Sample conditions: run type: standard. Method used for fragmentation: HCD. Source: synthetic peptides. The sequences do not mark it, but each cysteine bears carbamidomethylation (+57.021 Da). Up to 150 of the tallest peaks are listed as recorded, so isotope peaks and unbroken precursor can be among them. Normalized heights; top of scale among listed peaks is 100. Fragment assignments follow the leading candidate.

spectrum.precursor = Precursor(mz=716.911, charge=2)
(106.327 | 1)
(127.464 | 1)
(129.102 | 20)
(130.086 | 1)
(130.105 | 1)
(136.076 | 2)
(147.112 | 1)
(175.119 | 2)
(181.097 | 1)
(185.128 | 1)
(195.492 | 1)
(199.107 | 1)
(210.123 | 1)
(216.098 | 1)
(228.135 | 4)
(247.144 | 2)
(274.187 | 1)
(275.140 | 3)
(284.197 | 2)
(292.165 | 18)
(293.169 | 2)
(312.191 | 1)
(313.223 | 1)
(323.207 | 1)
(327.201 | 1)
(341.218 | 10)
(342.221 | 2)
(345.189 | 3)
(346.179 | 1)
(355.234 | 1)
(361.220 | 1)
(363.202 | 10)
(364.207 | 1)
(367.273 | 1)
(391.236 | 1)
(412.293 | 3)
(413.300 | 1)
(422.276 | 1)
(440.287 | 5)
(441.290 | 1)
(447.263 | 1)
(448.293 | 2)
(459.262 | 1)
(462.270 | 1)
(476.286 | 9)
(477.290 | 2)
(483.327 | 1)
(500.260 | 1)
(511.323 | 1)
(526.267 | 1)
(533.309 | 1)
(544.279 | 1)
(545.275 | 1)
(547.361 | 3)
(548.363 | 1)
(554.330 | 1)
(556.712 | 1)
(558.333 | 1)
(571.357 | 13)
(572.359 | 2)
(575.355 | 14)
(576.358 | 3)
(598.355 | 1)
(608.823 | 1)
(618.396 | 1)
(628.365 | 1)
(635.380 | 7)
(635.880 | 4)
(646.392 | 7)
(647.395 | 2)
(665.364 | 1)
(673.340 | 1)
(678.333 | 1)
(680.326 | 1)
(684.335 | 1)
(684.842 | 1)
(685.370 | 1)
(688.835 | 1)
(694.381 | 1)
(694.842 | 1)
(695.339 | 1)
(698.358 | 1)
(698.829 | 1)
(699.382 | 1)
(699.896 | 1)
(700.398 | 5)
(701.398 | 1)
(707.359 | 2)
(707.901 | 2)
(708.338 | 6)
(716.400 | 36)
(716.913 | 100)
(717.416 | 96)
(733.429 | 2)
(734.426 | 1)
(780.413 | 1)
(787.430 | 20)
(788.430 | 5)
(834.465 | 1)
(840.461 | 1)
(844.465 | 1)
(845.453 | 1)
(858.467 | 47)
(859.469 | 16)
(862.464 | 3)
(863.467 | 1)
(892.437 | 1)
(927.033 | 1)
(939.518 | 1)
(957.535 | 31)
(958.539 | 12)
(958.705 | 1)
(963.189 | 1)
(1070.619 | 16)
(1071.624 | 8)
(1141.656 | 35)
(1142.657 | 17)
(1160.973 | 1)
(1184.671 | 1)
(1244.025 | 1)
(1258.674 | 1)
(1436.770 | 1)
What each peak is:
136.08,imm(Y)
175.12,y1
185.13,internal AL
274.19,y2
275.14,b2-NH3
284.20,internal ALV
292.17,b2
293.17,b2 13C
313.22,internal KAL
345.19,b3-H2O
346.18,b3-NH3
355.23,internal ALVA
361.22,y3
363.20,b3
364.21,b3 13C
412.29,internal KALV
413.30,internal KALV 13C
448.29,a4
459.26,b4-NH3
476.29,b4
477.29,b4 13C
547.36,a5
548.36,a5 13C
554.33,y5-NH3
558.33,b5-NH3
571.36,y5
572.36,y5 13C
575.36,b5
576.36,b5 13C
618.40,a6
635.38,y12++
635.88,y12++ 13C
646.39,b6
647.40,b6 13C
700.40,y6
701.40,y6 13C
707.90,p-H2O++
716.91,p++
717.42,p++ 13C
733.43,b7
734.43,b7 13C
787.43,y7
788.43,y7 13C
834.47,a8
840.46,y8-H2O
858.47,y8
859.47,y8 13C
862.46,b8
863.47,b8 13C
939.52,y9-H2O
957.54,y9
958.54,y9 13C
1070.62,y10
1071.62,y10 13C
1141.66,y11
1142.66,y11 13C
Top hit: YKALVASEPLSVR [0.99]
Calculated monoisotopic mass: 1431.8086 Da
Explained intensity: 82%
Cleavages seen: 11 of 12